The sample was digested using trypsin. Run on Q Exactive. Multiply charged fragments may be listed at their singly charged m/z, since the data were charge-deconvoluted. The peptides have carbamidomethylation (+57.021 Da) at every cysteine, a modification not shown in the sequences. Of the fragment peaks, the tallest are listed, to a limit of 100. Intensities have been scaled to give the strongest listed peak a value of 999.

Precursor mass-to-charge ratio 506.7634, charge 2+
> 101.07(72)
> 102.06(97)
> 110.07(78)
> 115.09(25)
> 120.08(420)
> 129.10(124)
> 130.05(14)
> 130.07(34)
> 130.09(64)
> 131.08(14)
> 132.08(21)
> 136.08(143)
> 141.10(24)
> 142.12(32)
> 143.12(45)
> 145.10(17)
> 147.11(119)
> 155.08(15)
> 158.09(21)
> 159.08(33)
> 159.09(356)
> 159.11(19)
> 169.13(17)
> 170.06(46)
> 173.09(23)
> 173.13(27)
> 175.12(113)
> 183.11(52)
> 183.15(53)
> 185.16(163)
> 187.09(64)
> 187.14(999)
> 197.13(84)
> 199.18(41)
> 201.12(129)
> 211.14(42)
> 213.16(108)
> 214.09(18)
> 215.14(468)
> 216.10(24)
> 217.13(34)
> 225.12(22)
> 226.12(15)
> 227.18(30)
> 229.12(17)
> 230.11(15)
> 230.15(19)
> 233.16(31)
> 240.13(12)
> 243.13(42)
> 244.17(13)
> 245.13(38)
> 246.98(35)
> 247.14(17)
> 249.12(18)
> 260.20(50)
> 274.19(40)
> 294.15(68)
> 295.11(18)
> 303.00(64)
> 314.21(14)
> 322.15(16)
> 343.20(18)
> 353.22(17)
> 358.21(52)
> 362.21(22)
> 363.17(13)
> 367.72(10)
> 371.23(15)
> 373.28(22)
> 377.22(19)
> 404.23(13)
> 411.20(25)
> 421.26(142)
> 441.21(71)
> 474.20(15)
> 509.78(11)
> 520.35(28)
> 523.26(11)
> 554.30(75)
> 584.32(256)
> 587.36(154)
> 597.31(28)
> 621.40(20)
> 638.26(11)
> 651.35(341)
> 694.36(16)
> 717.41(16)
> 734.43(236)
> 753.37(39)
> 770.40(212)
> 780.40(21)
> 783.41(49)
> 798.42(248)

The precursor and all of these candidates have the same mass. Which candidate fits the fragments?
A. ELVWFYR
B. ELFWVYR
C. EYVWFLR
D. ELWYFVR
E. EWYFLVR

D; ELWYFVR. Number of matched b and y ions: 3 for A, 3 for B, 1 for C, 6 for D and 2 for E.

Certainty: good
Assignments:
175.12 → y1
274.19 → y2
421.26 → y3
584.32 → y4
770.40 → y5
243.13 → b2
158.09 → y1-NH3
404.23 → y3-NH3
753.37 → y5-NH3
225.12 → b2-H2O
411.20 → b3-H2O
102.06 → a1
215.14 → a2
120.08 → immonium F
136.08 → immonium Y
159.09 → immonium W